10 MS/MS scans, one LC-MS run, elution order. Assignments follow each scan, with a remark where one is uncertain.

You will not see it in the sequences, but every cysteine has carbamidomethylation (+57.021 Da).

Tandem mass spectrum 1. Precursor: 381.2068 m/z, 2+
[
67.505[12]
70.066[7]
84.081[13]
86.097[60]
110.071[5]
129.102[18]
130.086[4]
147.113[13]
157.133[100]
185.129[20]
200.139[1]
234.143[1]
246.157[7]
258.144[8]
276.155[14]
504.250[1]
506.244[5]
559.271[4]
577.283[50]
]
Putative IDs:
* AIATEEK: fairly confident
PTMs: none; Explained intensity: 90%
Assignments: 84.08 -> imm(K-NH3) | 86.10 -> imm(L/I) | 129.10 -> y1-H2O | 130.09 -> y1-NH3 | 147.11 -> y1 | 157.13 -> a2 | 185.13 -> b2 | 258.14 -> y2-H2O | 276.16 -> y2 | 506.24 -> y4 | 559.27 -> y5-H2O | 577.28 -> y5

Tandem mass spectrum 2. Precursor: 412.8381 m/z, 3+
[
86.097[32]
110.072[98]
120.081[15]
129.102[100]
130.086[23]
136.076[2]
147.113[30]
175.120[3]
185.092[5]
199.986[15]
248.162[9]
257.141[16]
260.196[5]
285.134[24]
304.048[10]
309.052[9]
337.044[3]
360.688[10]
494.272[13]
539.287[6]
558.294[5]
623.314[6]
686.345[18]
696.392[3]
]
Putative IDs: not identified

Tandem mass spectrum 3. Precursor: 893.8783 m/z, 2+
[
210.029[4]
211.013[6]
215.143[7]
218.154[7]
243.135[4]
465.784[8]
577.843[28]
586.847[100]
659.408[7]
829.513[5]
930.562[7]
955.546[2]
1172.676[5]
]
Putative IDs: unknown

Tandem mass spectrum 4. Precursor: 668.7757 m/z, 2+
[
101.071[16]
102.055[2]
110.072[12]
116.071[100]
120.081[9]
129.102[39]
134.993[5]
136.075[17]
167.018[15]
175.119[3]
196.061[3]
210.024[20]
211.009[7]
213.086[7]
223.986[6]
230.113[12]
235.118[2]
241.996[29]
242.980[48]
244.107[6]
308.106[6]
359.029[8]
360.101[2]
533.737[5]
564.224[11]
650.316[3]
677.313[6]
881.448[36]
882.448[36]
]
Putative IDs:
* FCQQIDDEANP: fairly confident
PTMs: only the fixed ones; Explained intensity: 36%
Assignments: 101.07 -> imm(Q) | 102.06 -> imm(E) | 116.07 -> y1 | 120.08 -> imm(F) | 213.09 -> y2-NH3 | 230.11 -> y2 | 308.11 -> b2 | 360.10 -> internal DDE | 564.22 -> b4 | 677.31 -> b5

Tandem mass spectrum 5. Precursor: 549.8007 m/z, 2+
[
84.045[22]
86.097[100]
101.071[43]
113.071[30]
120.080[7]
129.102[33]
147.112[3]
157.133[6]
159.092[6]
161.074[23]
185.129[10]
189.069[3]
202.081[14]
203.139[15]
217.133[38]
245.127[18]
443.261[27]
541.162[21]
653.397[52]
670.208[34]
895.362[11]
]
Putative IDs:
* SNPFPLPAQK: fairly confident
PTMs: none; Explained intensity: 58%
Assignments: 84.05 -> imm(Q-NH3) | 86.10 -> imm(L/I) | 101.07 -> imm(Q) | 120.08 -> imm(F) | 129.10 -> y1-H2O | 147.11 -> y1 | 202.08 -> b2 | 443.26 -> y4 | 653.40 -> y6

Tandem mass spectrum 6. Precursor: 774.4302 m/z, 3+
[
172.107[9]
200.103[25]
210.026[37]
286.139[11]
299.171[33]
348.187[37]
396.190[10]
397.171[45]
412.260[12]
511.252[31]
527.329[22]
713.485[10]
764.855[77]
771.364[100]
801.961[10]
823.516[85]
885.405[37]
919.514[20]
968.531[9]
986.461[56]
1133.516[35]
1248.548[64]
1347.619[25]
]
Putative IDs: no peptide assigned

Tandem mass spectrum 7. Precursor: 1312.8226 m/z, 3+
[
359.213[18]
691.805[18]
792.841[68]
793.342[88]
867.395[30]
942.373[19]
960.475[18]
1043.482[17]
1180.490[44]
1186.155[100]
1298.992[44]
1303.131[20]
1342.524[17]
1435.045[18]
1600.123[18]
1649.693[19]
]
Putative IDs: unidentified

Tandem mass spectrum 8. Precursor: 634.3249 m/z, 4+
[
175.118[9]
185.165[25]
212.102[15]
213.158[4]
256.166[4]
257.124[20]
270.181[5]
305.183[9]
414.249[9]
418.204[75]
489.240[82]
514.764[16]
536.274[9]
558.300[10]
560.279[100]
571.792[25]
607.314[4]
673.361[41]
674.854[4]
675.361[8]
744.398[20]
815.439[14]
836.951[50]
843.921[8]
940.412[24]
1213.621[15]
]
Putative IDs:
* (ac)-M(ox)RTILMICMLALCLPAVADQR: fairly confident
PTMs: acetylation on the N-terminus and oxidation on M1; Explained intensity: 58%
Assignments: 175.12 -> y1 | 418.20 -> y3 | 489.24 -> y4 | 560.28 -> b4 | 571.79 -> y10 2+ | 607.31 -> y11 2+ | 673.36 -> b5 | 1213.62 -> y11

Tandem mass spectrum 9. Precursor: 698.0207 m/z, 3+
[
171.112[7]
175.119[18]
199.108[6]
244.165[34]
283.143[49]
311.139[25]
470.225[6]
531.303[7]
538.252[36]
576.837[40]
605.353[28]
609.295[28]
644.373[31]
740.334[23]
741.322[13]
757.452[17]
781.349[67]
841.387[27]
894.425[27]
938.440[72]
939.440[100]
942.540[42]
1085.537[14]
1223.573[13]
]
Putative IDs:
* LRGTANQQSELLGWFEDK: fairly confident
PTMs: none; Explained intensity: 21%
Assignments: 538.25 -> y4 | 781.35 -> y6 | 894.43 -> y7 | 1085.54 -> b10 | 1223.57 -> y10
Likely co-fragmented peptide: YFVNTTFNYPTMAEAYR (3+), giving 175.12 -> y1 | 311.14 -> b2 | 609.30 -> y5 | 740.33 -> y6 | 841.39 -> y7 | 938.44 -> y8

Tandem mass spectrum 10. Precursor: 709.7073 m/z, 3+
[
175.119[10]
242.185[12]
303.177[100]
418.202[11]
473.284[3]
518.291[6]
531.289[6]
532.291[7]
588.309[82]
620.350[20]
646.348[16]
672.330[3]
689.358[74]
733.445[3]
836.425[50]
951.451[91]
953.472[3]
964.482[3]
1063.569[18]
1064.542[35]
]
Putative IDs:
* IKKPMNFGFLDFTGLDQR: confident
PTMs: none; Explained intensity: 93%
Assignments: 175.12 -> y1 | 242.19 -> b2 | 303.18 -> y2 | 418.20 -> y3 | 531.29 -> y4 | 532.29 -> b9 2+ | 588.31 -> y5 | 646.35 -> b11 2+ | 672.33 -> y6-NH3 | 689.36 -> y6 | 836.43 -> y7 | 951.45 -> y8 | 1063.57 -> b9 | 1064.54 -> y9

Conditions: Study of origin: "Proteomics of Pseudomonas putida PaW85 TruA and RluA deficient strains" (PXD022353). The sample was sourced from Pseudomonas putida KT2440. The sample: strain: PaW85 (KT2440 isogenic); material: whole cells; genotype: truA deletion; medium: M9 glucose + casamino acids; time: mid-log phase. The digest was prepared with trypsin. Data were collected on LTQ Orbitrap XL.